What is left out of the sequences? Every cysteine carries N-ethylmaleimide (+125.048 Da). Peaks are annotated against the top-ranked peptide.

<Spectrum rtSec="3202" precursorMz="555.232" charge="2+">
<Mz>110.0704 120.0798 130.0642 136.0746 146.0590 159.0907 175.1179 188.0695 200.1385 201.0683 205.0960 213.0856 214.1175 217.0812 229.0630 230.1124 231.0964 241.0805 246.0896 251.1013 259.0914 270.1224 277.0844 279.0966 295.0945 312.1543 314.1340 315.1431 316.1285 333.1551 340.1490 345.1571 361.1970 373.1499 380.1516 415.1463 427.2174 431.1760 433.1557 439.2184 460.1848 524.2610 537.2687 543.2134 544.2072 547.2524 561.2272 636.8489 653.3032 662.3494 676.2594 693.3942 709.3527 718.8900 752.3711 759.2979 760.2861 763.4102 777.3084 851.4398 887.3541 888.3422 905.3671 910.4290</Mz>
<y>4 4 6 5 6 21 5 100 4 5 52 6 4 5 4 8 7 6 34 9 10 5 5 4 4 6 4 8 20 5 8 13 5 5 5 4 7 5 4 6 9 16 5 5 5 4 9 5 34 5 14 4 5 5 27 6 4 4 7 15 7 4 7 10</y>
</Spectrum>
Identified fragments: 205.0960 = y1 | 333.1551 = y2 | 246.0896 = b2 | 345.1571 = b3 | 460.1848 = b4 | 561.2272 = b5 | 676.2594 = b6 | 777.3084 = b7 | 905.3671 = b8 | 315.1431 = y2-H2O | 316.1285 = y2-NH3 | 229.0630 = b2-NH3 | 543.2134 = b5-H2O | 544.2072 = b5-NH3 | 759.2979 = b7-H2O | 760.2861 = b7-NH3 | 887.3541 = b8-H2O | 888.3422 = b8-NH3 | 431.1760 = internal VDTD | 433.1557 = internal DTDT | 159.0907 = imm. W
Peptide: MNVDTDTQW - 99%
Modified residues: none
Chemical formula: C46H68N12O18S
Backbone bonds with an ion: 7 of 8
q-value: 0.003
Precursor neutral mass: 1108.449 Da
Residues whose order the peaks leave open: M1-N2

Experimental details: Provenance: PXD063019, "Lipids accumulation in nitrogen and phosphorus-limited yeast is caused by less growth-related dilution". Species in the dataset: Yarrowia lipolytica and Rhodotorula toruloides. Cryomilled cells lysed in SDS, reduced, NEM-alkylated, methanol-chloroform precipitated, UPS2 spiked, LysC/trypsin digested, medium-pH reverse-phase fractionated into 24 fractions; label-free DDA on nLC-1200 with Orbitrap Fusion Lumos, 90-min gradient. Sample conditions: strain: IFO0880; material: cells; method: label-free data-dependent acquisition, Orbitrap Fusion Lumos. Digestion enzyme: trypsin. Fragmented using HCD.